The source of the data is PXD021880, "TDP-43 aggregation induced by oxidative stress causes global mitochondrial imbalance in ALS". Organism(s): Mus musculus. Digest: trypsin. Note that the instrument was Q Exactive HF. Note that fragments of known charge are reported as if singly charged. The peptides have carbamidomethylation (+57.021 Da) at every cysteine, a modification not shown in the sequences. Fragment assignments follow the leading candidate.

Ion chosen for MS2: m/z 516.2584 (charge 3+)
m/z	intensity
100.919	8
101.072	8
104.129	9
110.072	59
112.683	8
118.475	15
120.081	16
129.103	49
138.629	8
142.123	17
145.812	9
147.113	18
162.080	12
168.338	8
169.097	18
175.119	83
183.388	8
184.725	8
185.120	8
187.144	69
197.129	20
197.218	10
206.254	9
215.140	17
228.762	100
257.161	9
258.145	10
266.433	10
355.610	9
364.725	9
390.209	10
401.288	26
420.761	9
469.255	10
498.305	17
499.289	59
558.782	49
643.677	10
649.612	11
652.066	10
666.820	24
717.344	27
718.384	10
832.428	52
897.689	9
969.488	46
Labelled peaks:
- 110.072: immonium H
- 120.081: immonium F
- 175.119: y1
- 187.144: a2
- 197.129: b2-H2O
- 215.140: b2
- 258.145: internal-EK
- 390.209: y3
- 558.782: y9^2+
- 666.820: y11^2+
- 717.344: y12^2+
- 718.384: y6
- 832.428: y7
- 969.488: y8
Matches:
1. LTTDFHNAEKTNR (99%)
Modifications: none | Chemical formula: C65H103N21O23 | Theoretical neutral mass: 1545.7536 Da | Explained intensity: 48% | Cleavages seen: 8 of 12 | From protein: Transferrin receptor protein 1 (Tfrc, Q62351) | Protein's organism: Mus musculus | Neutral mass: 1545.753 Da | Order not shown by the fragments: T3-D4, A8-K10, T11-N12